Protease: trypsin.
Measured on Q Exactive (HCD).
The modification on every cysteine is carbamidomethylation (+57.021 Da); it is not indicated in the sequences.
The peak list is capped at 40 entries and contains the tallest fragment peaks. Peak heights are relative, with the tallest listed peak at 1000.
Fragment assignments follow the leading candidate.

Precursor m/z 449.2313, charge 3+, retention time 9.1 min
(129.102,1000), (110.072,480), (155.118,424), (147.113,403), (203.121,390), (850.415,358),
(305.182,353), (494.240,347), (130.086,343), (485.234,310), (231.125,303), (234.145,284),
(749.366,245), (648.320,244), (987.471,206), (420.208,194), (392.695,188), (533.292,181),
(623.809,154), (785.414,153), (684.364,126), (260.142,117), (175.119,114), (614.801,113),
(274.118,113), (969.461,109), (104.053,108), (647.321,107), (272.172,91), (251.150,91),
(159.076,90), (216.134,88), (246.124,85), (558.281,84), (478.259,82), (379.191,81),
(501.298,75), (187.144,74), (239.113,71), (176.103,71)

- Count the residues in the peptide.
  Residue count: 12.

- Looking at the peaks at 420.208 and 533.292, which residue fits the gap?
  Observed difference: 113.084. Matching residue: leucine or isoleucine (L/I). Residue mass: 113.084.

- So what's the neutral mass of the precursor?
  1344.672 Da [(m/z − 1.00728) × 3].

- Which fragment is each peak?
  147.113 = y1 +K, 234.145 = y2 +S, 305.182 = y3 +A, 420.208 = y4 +D, 533.292 = y5 +L, 648.320 = y6 +D, 749.366 = y7 +T, 850.415 = y8 +T, 987.471 = y9 +H, 494.240 = y9++, 623.809 = y11++ +MK, 129.102 = y1-H2O, 130.086 = y1-NH3, 216.134 = y2-H2O, 969.461 = y9-H2O, 485.234 = y9-H2O++, 614.801 = y11-H2O++, 478.259 = b4-H2O, 203.121 = a2, 159.076 = int(AS), 239.113 = int(HT), 260.142 = int(MK), 104.053 = M immonium, 110.072 = H immonium

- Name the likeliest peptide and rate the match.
  VMKHTTDLDASK [99%]

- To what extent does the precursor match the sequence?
  The theoretical m/z is 449.2309, which gives an error of +1.0 ppm.

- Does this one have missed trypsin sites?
  The number of missed sites is 1: after K3.

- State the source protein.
  Creatine kinase S-type, mitochondrial (CKMT2, P17540), residues 138 to 149.

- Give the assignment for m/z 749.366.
  It is y7 at m/z 749.366: the last 7 residues (TDLDASK), charge 1+.